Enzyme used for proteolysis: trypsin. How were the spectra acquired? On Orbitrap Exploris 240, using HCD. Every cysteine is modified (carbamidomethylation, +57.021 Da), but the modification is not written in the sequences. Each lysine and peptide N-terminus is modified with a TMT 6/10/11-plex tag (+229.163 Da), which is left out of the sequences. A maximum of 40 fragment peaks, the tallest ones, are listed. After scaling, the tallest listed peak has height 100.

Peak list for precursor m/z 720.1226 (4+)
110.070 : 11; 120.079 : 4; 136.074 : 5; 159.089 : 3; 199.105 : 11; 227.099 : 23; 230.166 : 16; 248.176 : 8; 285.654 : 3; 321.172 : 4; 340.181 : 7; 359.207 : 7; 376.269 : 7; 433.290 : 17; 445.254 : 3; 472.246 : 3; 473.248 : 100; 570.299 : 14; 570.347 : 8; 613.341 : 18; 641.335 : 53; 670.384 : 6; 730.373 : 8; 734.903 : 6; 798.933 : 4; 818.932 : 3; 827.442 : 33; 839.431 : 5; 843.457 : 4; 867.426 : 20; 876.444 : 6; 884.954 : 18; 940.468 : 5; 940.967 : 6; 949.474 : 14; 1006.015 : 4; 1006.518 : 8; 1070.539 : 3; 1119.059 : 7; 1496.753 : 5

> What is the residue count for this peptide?
21 amino acid residues.

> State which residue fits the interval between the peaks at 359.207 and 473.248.
A difference of 114.041 is observed; it matches asparagine (N), residue mass 114.043.

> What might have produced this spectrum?
ENPAPELEN[+0.9840]GQEQLRVICHGK
How sure: 99%

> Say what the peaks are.
110.070 = imm(H), 199.105 = internal-PE-28, 227.099 = internal-PE, 230.166 = cleaved tag, 340.181 = internal-PEL, 359.207 = b1, 376.269 = y1, 433.290 = y2, 445.254 = a2, 473.248 = b2, 570.299 = b3, 570.347 = y3, 613.341 = a4, 641.335 = b4, 670.384 = y9^2, 730.373 = y4, 734.903 = y10^2, 798.933 = y11^2, 818.932 = y12-17^2, 827.442 = y12^2, 839.431 = a6, 843.457 = y5, 867.426 = b6, 876.444 = y13-17^2, 884.954 = y13^2, 940.468 = y14-18^2, 940.967 = y14-17^2, 949.474 = y14^2, 1006.015 = y15^2, 1006.518 = y15^2 13C, 1070.539 = y16^2, 1119.059 = y17^2

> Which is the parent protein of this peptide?
G protein-regulated inducer of neurite outgrowth 3 (Gprin3, Q8BWS5), residues 337 to 357.

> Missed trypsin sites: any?
Cleavage did not occur after R15; the total is 1.

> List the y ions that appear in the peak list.
y1, y2, y3, y4, y5, y9, y10, y11, y12, y13, y14, y15, y16 and y17.